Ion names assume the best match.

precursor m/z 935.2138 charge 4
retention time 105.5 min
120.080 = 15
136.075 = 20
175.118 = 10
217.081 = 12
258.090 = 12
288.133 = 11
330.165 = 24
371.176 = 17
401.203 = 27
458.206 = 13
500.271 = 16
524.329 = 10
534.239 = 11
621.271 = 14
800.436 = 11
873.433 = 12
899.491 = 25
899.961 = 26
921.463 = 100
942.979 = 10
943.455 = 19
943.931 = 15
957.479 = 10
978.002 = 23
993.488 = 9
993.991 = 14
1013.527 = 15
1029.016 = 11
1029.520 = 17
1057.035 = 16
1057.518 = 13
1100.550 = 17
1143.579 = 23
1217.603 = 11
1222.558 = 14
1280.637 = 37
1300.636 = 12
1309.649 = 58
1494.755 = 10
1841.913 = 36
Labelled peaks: immonium F 120.080, immonium Y 136.075, y1 175.118, b2 217.081, internal PC(+57.02) 258.090, b3 330.165, internal PC(+57.02)L 371.176, b4 401.203, internal SPC(+57.02)L 458.206, b5 500.271, y4 524.329, internal PC(+57.02)LY 534.239, y6 800.436, y23^3 873.433, y15^2 921.463, b9 957.479, y16^2 978.002, y17^2 1013.527, y18^2 1057.035, y19^2 1100.550, y9 1143.579, y10 1280.637, y23-H2O^2 1300.636, y23^2 1309.649, y12 1494.755, y15 1841.913
Assignment: TDLAVSPC(+57.02)LYPSFSSSALPSYTLHEDVFEHIVR (0.99)
Modified residues: carbamidomethylation on C8
Calculated mass: 3736.8083 Da
Taxon: Toxoplasma gondii

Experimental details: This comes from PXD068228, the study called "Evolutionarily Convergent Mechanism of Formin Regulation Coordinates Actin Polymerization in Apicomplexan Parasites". Sample source (organism): Toxoplasma gondii ME49. Sample conditions: strain: ME49; extract: in-gel tryptic digest. Proteolysis: trypsin. Instrument = Orbitrap Eclipse.